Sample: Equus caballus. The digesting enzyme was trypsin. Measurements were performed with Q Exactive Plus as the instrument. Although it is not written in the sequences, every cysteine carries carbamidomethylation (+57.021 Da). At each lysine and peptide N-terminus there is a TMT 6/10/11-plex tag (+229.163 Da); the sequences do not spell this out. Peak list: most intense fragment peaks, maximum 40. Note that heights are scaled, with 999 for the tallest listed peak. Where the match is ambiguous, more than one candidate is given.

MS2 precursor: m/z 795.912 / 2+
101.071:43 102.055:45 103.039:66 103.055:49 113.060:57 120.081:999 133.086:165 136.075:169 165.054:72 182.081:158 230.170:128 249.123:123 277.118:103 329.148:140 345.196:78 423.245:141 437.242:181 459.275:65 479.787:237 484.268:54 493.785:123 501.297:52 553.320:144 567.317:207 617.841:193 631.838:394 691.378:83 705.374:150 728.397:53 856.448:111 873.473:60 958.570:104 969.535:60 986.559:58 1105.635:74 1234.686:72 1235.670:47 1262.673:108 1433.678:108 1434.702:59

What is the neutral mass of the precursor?
It comes to 1589.809 Da, via (m/z − 1.00728) × 2.

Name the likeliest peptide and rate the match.
DRPFQLFEFY
Assignment confidence: 99%

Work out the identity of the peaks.
| m/z | ion |
|---|---|
| 182.081 | y1 |
| 329.148 | y2 |
| 345.196 | b1 |
| 501.297 | b2 |
| 873.473 | b5 |
| 437.242 | b5^2 |
| 986.559 | b6 |
| 493.785 | b6^2 |
| 567.317 | b7^2 |
| 1262.673 | b8 |
| 631.838 | b8^2 |
| 705.374 | b9^2 |
| 484.268 | b2-NH3 |
| 728.397 | b4-NH3 |
| 856.448 | b5-NH3 |
| 969.535 | b6-NH3 |
| 958.570 | a6 |
| 249.123 | int. FE-CO |
| 277.118 | int. FE |
| 101.071 | imm. Q |
| 102.055 | imm. E |
| 120.081 | imm. F |
| 136.075 | imm. Y |
| 230.170 | intact tag |

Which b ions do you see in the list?
b1, b2, b5, b6, b7, b8 and b9.

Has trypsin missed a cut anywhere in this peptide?
Missed sites: 0.